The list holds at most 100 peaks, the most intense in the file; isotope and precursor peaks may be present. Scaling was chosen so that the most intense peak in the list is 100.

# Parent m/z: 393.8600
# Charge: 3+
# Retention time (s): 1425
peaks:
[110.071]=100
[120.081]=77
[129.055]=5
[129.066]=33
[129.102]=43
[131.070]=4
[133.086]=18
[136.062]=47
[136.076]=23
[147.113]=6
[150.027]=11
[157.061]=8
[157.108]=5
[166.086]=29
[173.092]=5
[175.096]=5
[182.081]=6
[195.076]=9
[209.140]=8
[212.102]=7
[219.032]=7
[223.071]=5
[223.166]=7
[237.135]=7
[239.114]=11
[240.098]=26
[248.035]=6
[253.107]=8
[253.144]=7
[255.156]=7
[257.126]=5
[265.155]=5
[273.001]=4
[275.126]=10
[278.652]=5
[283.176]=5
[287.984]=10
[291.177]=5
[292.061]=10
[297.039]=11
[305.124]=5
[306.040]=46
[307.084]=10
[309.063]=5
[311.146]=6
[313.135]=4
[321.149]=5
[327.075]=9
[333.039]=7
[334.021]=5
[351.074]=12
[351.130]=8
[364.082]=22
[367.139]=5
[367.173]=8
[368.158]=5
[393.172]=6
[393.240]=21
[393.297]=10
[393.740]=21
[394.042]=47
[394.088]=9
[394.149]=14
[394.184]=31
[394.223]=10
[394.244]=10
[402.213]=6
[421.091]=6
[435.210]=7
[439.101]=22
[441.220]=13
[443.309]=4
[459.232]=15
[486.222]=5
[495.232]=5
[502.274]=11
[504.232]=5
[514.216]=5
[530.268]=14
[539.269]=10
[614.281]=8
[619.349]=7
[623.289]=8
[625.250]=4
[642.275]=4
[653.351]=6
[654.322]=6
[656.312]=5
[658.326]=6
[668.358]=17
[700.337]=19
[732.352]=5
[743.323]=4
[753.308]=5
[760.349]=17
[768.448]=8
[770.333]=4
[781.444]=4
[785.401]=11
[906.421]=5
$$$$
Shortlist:
1. QQQQQHHVF, probability 99%
Formula: C51H74N18O15 | Calculated monoisotopic mass: 1178.5581 Da | Error: +0.1 ppm | Matched intensity: 28% | Species: Homo sapiens | Precursor neutral mass: 1178.558 Da | Order taken from the database: none
Peak annotations:
110.071: H immonium
120.081: F immonium
394.184: int QQH
166.086: y1
240.098: b2-17
760.349: b6-18
239.114: b2-18
539.269: y4
623.289: b5-18
367.173: b3-18
402.213: y3
257.126: b2
265.155: y2
368.158: b3-17
906.421: y7-17
495.232: b4-18

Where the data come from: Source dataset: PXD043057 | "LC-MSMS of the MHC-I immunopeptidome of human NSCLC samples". Organism(s): Homo sapiens. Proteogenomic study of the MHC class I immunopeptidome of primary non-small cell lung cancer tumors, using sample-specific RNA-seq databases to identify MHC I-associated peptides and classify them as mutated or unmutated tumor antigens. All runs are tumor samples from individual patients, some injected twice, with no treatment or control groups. Digestion enzyme: none used. MS/MS acquired on orbitrap.